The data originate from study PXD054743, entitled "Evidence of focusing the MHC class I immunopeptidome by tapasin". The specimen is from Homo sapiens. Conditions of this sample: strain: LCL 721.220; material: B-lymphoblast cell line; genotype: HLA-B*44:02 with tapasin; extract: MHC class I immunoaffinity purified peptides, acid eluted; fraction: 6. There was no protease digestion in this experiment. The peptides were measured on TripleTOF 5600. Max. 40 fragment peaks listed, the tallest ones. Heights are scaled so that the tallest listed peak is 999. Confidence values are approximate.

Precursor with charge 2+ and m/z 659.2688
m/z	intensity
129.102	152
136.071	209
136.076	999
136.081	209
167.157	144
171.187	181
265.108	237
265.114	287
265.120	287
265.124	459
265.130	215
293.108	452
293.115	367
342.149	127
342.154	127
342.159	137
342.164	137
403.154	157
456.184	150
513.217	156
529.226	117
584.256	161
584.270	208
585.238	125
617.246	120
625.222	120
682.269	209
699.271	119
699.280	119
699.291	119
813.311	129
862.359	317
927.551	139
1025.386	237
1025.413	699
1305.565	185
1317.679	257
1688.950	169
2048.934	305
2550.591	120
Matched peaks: 342.154 [y2], 513.217 [y4], 584.256 [y5], 699.280 [y6], 862.359 [y7], 1025.413 [y8], 293.115 [b2], 456.184 [b3], 682.269 [y6-NH3], 265.120 [a2], 136.076 [imm. Y]
Proposed peptide: YEYYDAGNHW
Estimated confidence: confident, 99%
Chemical formula: C62H72N14O19; Calculated mass: 1316.5098 Da; Precursor mass error: +10.0 ppm; Bond coverage: 6 of 9; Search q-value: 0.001; From protein: Zinc finger protein 318 (ZNF318, Q5VUA4); Protein positions: 1058-1067; Residues whose order the peaks leave open: Y1-E2, G7-N8, H9-W10